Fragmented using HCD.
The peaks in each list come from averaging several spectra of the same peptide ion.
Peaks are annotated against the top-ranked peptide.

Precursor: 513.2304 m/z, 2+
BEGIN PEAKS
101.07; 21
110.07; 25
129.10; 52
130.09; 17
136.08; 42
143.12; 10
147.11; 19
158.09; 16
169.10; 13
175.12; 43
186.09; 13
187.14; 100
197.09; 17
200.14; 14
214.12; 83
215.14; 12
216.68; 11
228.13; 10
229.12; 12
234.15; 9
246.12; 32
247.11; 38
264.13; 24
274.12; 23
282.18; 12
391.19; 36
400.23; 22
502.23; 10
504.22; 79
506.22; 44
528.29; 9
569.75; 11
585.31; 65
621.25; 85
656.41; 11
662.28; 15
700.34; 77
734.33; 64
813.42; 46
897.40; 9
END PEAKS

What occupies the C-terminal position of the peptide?
Residue: arginine (R).

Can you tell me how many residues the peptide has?
Peptide length = 8 residues.

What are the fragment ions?
101.07 a1+, 136.08 Y immonium, 158.09 y1-NH3+, 175.12 y1+, 264.13 a2+, 274.12 b2-H2O+, 391.19 y3+, 502.23 b4-H2O+, 504.22 precursor-H2O++, 506.22 y4+, 621.25 y5+, 734.33 y6+, 897.40 y7+

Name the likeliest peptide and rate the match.
QYLDDSER (99%)

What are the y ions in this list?
y1, y3, y4, y5, y6 and y7.